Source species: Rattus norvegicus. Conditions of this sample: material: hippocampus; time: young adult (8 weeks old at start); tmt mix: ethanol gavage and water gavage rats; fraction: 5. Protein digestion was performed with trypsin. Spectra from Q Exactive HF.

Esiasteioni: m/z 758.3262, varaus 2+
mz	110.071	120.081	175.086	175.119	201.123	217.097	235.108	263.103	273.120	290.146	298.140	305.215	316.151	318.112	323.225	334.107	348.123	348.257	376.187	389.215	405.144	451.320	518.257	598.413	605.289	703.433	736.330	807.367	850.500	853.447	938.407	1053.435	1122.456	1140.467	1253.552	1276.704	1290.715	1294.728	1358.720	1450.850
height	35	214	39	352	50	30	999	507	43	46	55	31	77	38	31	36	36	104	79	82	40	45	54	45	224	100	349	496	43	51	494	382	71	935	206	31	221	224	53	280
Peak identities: y(1) 175.119; y(2) 290.146; y(3) 389.215; y(4) 518.257; y(5) 605.289; y(6) 736.330; y(7) 807.367; y(8) 938.407; y(9) 1053.435; y(10) 1140.467; y(11) 1253.552; b(2) 263.103; b(3) 376.187; y(2)-NH3 273.120; y(10)-H2O 1122.456; a(2) 235.108; internal-LS 201.123; internal-LSD-H2O 298.140; internal-LSD 316.151; internal-DMA 318.112; internal-SDM 334.107; internal-MSE 348.123; internal-SDMA 405.144; Imm-F 120.081
Possible identities: {"DFLSDMAMSEVDR": "near certain"}
Formula: C62H98N16O24S2 | Precursor mass error: -0.2 ppm | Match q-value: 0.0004 | Neutral mass: 1514.638 Da | Order not fixed by the main ion series: D1-F2